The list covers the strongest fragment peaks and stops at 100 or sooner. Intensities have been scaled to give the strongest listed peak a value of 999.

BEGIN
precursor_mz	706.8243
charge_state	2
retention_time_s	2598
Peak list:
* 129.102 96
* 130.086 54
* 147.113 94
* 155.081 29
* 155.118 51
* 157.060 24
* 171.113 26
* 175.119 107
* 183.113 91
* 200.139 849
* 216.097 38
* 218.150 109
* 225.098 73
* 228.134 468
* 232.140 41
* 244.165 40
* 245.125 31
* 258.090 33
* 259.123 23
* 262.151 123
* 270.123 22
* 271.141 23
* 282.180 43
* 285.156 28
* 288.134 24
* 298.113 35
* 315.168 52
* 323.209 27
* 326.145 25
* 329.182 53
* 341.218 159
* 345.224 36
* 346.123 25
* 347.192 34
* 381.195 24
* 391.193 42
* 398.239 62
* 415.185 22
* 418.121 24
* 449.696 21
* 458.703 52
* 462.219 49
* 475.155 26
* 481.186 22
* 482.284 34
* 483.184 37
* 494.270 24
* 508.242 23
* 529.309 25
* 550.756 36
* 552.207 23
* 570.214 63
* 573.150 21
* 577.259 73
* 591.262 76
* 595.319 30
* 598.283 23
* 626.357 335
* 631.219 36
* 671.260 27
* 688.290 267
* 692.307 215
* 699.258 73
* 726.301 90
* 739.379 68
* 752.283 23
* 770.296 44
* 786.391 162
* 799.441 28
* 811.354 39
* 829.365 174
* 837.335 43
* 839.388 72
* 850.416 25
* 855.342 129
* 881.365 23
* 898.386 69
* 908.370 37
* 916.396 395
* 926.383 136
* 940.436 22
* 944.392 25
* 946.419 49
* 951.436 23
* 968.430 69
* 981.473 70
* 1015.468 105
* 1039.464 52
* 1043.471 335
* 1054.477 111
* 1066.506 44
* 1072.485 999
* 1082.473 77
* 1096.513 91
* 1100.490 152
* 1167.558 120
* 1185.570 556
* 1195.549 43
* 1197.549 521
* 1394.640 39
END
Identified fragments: 175.119 y1+ | 216.097 b2+ | 285.156 a3+ | 345.224 y3+ | 529.309 y5+ | 550.756 y10++ | 626.357 y6+ | 786.391 y7+ | 946.419 y8+ | 1043.471 y9+ | 1100.490 y10+ | 1197.549 y11+
Top hit: TNPGPC[Carbamidomethyl]C[Carbamidomethyl]PPSVAR (0.99)
Mods: carbamidomethylation on C6 and carbamidomethylation on C7
Monoisotopic mass: 1411.6337 Da
Precursor mass error: +0.3 ppm
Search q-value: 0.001
Neutral mass: 1411.634 Da
Cleavage: one end was not made by the enzyme
Order not shown by the fragments: T1-N2, P9-S10, V11-A12

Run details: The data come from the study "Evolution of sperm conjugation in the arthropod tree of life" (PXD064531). Experimental condition: organism: Cuerna striata; material: spermatostyles (pooled from several males); extract: SDS-PAGE gel slice, in-gel tryptic digest; fraction: gel slice 4. Protein digestion was performed with trypsin. These spectra were measured on Orbitrap Fusion Lumos.